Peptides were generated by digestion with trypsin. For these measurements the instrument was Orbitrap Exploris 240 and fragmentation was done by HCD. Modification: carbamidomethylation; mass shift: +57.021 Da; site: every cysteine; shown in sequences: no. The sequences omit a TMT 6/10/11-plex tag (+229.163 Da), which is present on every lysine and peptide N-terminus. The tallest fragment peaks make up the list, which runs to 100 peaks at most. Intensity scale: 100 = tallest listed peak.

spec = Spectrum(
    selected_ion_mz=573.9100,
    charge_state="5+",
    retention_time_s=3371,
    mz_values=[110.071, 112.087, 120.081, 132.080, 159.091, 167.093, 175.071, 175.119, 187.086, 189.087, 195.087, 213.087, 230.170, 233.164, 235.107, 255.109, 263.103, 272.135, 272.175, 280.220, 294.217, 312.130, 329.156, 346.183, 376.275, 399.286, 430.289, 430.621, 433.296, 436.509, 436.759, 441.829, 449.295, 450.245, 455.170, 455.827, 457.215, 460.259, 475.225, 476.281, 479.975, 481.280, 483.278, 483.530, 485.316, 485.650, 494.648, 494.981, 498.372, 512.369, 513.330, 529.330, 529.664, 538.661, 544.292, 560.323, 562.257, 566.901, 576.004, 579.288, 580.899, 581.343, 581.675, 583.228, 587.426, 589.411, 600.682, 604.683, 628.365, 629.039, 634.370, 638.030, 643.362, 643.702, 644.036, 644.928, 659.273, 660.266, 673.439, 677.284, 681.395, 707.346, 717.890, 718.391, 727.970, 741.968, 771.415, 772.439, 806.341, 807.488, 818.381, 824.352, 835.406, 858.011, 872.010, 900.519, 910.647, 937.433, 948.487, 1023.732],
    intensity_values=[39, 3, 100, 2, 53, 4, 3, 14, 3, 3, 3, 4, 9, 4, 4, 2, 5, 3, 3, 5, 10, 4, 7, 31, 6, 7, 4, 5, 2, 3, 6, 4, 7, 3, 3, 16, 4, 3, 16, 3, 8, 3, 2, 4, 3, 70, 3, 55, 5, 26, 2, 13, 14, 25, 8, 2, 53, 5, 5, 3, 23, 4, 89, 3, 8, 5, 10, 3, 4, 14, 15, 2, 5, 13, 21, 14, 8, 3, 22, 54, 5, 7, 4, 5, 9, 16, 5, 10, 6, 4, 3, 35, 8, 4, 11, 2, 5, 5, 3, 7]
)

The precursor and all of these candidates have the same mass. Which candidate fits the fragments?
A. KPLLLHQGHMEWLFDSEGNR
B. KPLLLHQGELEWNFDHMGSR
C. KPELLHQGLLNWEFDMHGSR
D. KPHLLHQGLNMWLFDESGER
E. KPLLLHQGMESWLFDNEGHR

It is A, KPLLLHQGHMEWLFDSEGNR. Matched b and y ions: 27 for A, 13 for B, 3 for C, 5 for D and 13 for E.

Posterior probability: 99%
Labelled peaks:
| m/z | ion |
|---|---|
| 175.119 | y1 |
| 346.183 | y3 |
| 475.225 | y4 |
| 562.257 | y5 |
| 677.284 | y6 |
| 824.352 | y7 |
| 937.433 | y8 |
| 587.426 | b1 |
| 294.217 | b1++ |
| 399.286 | b3++ |
| 910.647 | b4 |
| 455.827 | b4++ |
| 1023.732 | b5 |
| 512.369 | b5++ |
| 580.899 | b6++ |
| 644.928 | b7++ |
| 430.289 | b7+++ |
| 673.439 | b8++ |
| 449.295 | b8+++ |
| 741.968 | b9++ |
| 494.981 | b9+++ |
| 807.488 | b10++ |
| 538.661 | b10+++ |
| 872.010 | b11++ |
| 581.675 | b11+++ |
| 643.702 | b12+++ |
| 681.395 | b13+++ |
| 272.135 | y2-NH3 |
| 329.156 | y3-NH3 |
| 457.215 | y4-H2O |
| 659.273 | y6-H2O |
| 806.341 | y7-H2O |
| 167.093 | int. GH-CO |
| 195.087 | int. GH |
| 235.107 | int. FD-CO |
| 263.103 | int. FD |
| 455.170 | int. GHME |
| 110.071 | immonium H |
| 112.087 | immonium R-NH3 |
| 120.081 | immonium F |
| 159.091 | immonium W |
| 230.170 | whole tag |
| 430.621 | b7+++ isotope |
| 644.036 | b12+++ isotope |